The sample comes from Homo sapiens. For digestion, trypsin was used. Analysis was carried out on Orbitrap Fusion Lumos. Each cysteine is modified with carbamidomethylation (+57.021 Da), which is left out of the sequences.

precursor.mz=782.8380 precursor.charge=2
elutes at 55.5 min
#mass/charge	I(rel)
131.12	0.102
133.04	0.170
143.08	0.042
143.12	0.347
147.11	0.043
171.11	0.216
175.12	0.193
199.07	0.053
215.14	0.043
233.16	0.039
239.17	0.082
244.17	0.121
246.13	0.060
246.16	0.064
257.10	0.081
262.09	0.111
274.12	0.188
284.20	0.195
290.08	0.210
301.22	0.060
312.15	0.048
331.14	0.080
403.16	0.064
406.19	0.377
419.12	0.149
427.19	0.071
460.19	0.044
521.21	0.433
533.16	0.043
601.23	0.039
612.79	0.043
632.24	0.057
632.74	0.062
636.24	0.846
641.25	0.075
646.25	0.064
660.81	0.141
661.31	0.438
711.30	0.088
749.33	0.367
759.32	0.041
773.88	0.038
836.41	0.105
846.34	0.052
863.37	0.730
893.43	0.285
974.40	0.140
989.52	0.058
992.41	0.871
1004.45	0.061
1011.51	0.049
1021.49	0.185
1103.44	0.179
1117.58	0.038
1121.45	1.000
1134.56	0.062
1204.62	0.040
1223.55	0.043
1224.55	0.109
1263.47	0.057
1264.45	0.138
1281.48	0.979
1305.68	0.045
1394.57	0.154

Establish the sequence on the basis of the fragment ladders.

Neutral precursor mass: 1563.661 Da, from m/z 782.8380 at charge 2+.

y series, read from the C-terminus, beginning at water plus a proton (19.018):
y1 175.12: +156.10 = R
y2 246.16: +71.04 = A
y3 406.19: +160.03 = C(+57.02)
y4 521.21: +115.02 = D
y5 636.24: +115.03 = D
y6 749.33: +113.09 = L/I
y7 863.37: +114.04 = N
y8 992.41: +129.04 = E
y9 1121.45: +129.04 = E
y10 1281.48: +160.03 = C(+57.02)
y11 1394.57: +113.09 = L/I
The whole peptide (MH+) lies 170.10 above the last y ion, matching a mass that would fit A + V, or G + L/I

b ladder (N-terminus first), start = proton (1.007):
b2 171.11: +170.10 = a mass that would fit A + V, or G + L/I
b3 284.20: +113.09 = L/I

Reading, N- to C-terminus: {170.10}LCEENLDDCAR (unresolved stretches are given as masses). L is written for L/I.

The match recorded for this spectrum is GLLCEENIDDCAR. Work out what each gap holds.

GL weighs 170.106, for the gap of 170.10.
Peptide mass: 1563.666 Da (calculated).

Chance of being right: 99%
Ion assignments:
  175.12 y1
  246.16 y2
  406.19 y3
  521.21 y4
  636.24 y5
  749.33 y6
  863.37 y7
  992.41 y8
  1121.45 y9
  1281.48 y10
  641.25 y10++
  1394.57 y11
  171.11 b2
  284.20 b3
  846.34 y7-NH3
  974.40 y8-H2O
  1103.44 y9-H2O
  1263.47 y10-H2O
  1264.45 y10-NH3
  632.24 y10-H2O++
  632.74 y10-NH3++
  143.12 a2
  246.13 internal LC-CO
  262.09 internal CE-CO
  274.12 internal LC
  290.08 internal CE
  403.16 internal LCE
  419.12 internal CEE
  533.16 internal CEEN
  133.04 C(cam) immonium